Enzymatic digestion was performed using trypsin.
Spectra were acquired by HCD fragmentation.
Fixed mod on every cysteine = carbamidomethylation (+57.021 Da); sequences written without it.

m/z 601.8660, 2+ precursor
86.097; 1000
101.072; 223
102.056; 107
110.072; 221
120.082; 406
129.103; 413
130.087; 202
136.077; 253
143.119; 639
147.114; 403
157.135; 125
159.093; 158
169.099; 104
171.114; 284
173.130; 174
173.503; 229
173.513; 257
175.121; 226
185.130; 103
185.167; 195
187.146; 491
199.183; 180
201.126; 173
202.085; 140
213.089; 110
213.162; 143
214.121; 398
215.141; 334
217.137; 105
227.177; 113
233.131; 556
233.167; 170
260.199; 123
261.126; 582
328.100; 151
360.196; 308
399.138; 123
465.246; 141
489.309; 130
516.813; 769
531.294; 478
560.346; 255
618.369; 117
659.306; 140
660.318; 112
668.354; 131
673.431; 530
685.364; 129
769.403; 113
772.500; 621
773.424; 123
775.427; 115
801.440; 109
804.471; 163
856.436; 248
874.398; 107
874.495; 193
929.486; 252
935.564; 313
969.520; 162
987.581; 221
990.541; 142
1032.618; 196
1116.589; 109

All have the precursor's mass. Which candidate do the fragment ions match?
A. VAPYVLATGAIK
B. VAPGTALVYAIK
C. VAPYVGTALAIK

A, VAPYVLATGAIK. b and y ions matched to peaks: 10 for A, 6 for B and 8 for C.

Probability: 99%
Fragment annotation:
m/z 147.114: y1+
m/z 260.199: y2+
m/z 489.309: y5+
m/z 560.346: y6+
m/z 673.431: y7+
m/z 772.500: y8+
m/z 935.564: y9+
m/z 1032.618: y10+
m/z 516.813: y10++
m/z 171.114: b2+
m/z 129.103: y1-H2O+
m/z 130.087: y1-NH3+
m/z 143.119: a2+
m/z 360.196: PYV internal
m/z 86.097: imm. L/I
m/z 136.077: imm. Y